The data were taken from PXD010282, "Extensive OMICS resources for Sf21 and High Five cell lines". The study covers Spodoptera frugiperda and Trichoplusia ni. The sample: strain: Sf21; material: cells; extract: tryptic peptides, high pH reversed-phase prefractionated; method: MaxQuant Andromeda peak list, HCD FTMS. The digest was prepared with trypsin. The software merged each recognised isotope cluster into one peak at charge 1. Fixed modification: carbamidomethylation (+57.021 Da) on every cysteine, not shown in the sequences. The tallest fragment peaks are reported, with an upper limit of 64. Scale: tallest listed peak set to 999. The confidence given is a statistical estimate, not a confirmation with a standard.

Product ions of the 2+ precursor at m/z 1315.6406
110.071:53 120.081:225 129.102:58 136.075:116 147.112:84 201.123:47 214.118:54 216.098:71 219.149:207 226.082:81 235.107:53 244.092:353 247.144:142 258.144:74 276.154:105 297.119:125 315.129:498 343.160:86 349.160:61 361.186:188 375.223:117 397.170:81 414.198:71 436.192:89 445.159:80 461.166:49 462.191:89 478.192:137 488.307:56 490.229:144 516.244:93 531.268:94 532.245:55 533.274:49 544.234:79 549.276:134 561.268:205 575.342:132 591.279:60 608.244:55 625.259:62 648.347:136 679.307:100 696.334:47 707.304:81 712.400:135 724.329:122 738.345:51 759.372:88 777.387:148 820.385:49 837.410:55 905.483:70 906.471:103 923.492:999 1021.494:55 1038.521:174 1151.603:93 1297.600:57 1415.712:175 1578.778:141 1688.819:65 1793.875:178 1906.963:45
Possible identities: {"FVNEAYLSQYTYLDPNHSIVEK": 0.99}
Cleavages seen: 17 of 21; Neutral mass: 2629.267 Da
Annotation: 110.071 is imm(H), 120.081 is imm(F), 129.102 is y1-H2O, 136.075 is imm(Y), 147.112 is y1, 201.123 is internal LS, 214.118 is internal VN, 216.098 is internal SQ, 219.149 is a2, 226.082 is internal NE-H2O, 235.107 is internal AY, 244.092 is internal NE, 247.144 is b2, 258.144 is y2-H2O, 276.154 is y2, 297.119 is internal NEA-H2O, 315.129 is internal NEA, 343.160 is internal VNE, 349.160 is internal PNH, 361.186 is b3, 375.223 is y3, 414.198 is internal VNEA, 436.192 is internal PNHS, 478.192 is internal NEAY, 488.307 is y4, 490.229 is b4, 533.274 is a5, 544.234 is b5-NH3, 549.276 is internal PNHSI, 561.268 is b5, 575.342 is y5, 648.347 is internal PNHSIV, 696.334 is a6, 707.304 is b6-NH3, 712.400 is y6, 724.329 is b6, 820.385 is b7-NH3, 837.410 is b7, 905.483 is y8-H2O, 906.471 is y8-NH3, 923.492 is y8, 1021.494 is y9-NH3, 1038.521 is y9, 1151.603 is y10, 1415.712 is y12, 1578.778 is y13, 1688.819 is y14-H2O, 1793.875 is y15, 1906.963 is y16